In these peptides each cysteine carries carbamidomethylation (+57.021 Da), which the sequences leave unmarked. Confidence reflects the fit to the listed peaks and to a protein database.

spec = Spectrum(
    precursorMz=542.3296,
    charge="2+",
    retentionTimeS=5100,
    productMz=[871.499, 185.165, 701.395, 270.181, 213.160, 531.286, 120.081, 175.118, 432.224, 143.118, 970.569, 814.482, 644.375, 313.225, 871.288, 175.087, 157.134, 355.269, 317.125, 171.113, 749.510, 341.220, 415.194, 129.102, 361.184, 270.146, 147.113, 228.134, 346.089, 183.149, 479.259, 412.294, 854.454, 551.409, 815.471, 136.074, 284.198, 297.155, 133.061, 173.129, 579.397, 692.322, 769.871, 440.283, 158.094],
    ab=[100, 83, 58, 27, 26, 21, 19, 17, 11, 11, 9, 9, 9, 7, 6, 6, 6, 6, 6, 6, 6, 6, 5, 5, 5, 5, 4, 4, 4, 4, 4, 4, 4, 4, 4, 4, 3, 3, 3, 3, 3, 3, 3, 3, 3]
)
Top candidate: LVGLGLVAGER
Confidence: almost certain, 99%
Formula: C48H86N14O14 | Backbone bonds with an ion: 9 of 10 | Taxon: Cupriavidus metallidurans | Residues whose order the peaks leave open: G9-E10
Peaks accounted for:
mz,ion
175.12,y1
361.18,y3
432.22,y4
531.29,y5
644.38,y6
701.40,y7
814.48,y8
871.50,y9
970.57,y10
213.16,b2
270.18,b3
440.28,b5
158.09,y1-NH3
415.19,y4-NH3
185.17,a2
412.29,a5
143.12,GL-CO internal
171.11,GL internal
228.13,GLG internal
284.20,LGL internal
341.22,GLGL internal

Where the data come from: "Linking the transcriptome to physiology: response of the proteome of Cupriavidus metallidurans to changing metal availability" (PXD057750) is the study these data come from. The specimen is from Cupriavidus metallidurans CH34. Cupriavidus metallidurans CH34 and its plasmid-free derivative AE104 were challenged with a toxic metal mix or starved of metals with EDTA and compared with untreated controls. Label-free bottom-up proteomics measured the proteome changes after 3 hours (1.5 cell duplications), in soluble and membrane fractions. Protein cleavage by trypsin. Instrument used: Orbitrap Exploris 480. Fragmentation used: HCD.